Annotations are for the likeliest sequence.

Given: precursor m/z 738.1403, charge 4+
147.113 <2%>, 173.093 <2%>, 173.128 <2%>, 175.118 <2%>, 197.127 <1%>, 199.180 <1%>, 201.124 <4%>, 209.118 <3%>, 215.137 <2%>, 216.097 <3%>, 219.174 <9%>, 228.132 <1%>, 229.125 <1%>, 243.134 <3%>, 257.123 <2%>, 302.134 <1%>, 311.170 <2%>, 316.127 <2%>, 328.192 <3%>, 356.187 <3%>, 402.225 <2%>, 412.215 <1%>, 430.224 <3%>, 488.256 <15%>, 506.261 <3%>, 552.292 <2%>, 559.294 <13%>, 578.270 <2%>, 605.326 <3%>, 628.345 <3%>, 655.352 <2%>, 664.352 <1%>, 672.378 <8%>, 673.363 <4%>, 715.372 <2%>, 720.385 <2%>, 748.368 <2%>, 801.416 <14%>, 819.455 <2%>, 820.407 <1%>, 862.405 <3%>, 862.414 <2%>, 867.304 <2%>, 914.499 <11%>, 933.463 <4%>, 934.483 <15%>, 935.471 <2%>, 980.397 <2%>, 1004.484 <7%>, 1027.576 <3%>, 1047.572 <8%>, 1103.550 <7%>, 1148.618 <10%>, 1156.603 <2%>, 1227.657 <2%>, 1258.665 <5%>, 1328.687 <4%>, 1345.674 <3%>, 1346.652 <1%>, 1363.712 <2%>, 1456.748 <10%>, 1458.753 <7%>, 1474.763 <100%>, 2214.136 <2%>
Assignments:
175.118 → y1 +R
488.256 → y5
559.294 → y6 +A
672.378 → y7 +L
801.416 → y8 +E
914.499 → y9 +L
1027.576 → y10 +I
1156.603 → y11 +E
1227.657 → y12 +A
1328.687 → y13 +T
228.132 → b3 +VGA
356.187 → b5 +GA
715.372 → b8 +PVY
862.414 → b9 +M[Oxidation]
933.463 → b10 +A
1004.484 → b11 +A
1103.550 → b12 +V
1345.674 → b14 +LE
229.125 → y2-NH3
655.352 → y7-NH3
605.326 → y12-H2O++
257.123 → internal-NAA
302.134 → internal-TAE
Putative peptide: VGAGAPVYM[Oxidation]AAVLEYLTAEILELAGNAAR
Estimated confidence: 0.99
Other candidates: none in contention
Formula: C132H213N33O41S | Monoisotopic mass: 2948.5317 Da | Share of listed intensity explained: 32% | Cleavages seen: 18 of 28 | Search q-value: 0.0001 | Order not fixed by the main ion series: V1-A3, G4-A5, P6-Y8, L13-E14, Y15-L16, G25-A28

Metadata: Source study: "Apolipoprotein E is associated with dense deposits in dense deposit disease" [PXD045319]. Organism of origin: Homo sapiens. Sample conditions: material: laser-microdissected glomeruli (FFPE kidney biopsy); clinical group: dense deposit disease. enzyme=trypsin.